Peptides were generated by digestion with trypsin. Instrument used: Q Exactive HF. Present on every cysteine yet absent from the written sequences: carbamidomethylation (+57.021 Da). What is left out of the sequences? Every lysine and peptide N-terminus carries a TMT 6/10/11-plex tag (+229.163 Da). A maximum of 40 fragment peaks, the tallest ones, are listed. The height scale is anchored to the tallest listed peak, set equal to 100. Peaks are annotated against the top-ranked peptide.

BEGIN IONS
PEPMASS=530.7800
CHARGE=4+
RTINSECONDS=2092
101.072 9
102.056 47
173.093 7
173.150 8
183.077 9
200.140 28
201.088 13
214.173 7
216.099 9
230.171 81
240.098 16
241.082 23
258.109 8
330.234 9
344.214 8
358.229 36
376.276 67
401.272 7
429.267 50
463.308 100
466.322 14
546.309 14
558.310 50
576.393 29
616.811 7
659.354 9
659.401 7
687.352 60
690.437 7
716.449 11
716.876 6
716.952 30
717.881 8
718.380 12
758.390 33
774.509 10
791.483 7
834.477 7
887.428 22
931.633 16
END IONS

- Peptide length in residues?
  Length: 15 residues.

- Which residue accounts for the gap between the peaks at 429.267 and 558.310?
  Spacing 129.043 -> glutamate (E), residue mass 129.043.

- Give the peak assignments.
  376.276 y1
463.308 y2
576.393 y3
690.437 y4
791.483 y5
358.229 b1
429.267 b2
558.310 b3
687.352 b4
758.390 b5
887.428 b6
330.234 a1
401.272 a2
659.354 a4
173.093 internal AE-CO
183.077 internal AE-H2O
201.088 internal AE
216.099 internal NT
240.098 internal EQ-H2O
258.109 internal EQ
101.072 Imm-Q
102.056 Imm-E
230.171 cleaved tag

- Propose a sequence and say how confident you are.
  QAEEAEEQANTNLSK
Confidence in the match: near certain

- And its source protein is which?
  Myosin-6 (Myh6, Q02566), residues 1883 to 1897 (other genes whose proteins hold it: 1).

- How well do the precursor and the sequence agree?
  Calc. m/z 530.7772, error +5.2 ppm.

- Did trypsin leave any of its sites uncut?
  It has none.